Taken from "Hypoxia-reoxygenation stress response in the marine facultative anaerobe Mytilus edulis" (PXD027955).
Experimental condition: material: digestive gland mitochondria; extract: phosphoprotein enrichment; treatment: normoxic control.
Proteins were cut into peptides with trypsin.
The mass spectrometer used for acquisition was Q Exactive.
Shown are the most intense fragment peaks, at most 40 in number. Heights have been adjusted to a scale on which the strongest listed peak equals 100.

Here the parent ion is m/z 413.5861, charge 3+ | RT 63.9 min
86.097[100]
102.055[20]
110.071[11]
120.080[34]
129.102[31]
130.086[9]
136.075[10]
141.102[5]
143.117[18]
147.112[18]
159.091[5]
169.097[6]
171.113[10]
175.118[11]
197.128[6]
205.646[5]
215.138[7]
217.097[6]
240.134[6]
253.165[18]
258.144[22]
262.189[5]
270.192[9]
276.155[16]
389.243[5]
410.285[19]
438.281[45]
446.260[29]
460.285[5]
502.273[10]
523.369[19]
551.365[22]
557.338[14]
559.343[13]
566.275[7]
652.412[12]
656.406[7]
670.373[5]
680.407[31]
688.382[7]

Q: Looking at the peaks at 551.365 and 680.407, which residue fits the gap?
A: A residue mass of 129.043, that of glutamate (E), matches the observed gap of 129.042.

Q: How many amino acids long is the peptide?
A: It contains 11 residues.

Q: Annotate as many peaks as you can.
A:
  147.112 y(1) +K
  276.155 y(2) +E
  446.260 y(4) +GI
  559.343 y(5) +I
  688.382 y(6) +E
  270.192 b(2) +IR
  438.281 b(4) +PA
  551.365 b(5) +I
  680.407 b(6) +E
  129.102 y(1)-H2O
  130.086 y(1)-NH3
  258.144 y(2)-H2O
  670.373 y(6)-H2O
  253.165 b(2)-NH3
  175.118 b(3)-H2O++
  410.285 a(4)
  523.369 a(5)
  652.412 a(6)
  141.102 internal-PA-CO
  143.117 internal-IG-CO
  169.097 internal-PA
  171.113 internal-IG
  86.097 imm L/I
  102.055 imm E

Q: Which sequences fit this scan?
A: {"IRPAIEIGIEK": "99%"}

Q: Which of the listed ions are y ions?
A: y1, y2, y4, y5 and y6.

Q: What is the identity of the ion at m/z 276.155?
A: m/z 276.155, ion y(2), the last 2 residues (EK), charge 1+.

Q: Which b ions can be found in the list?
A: b2, b4, b5 and b6.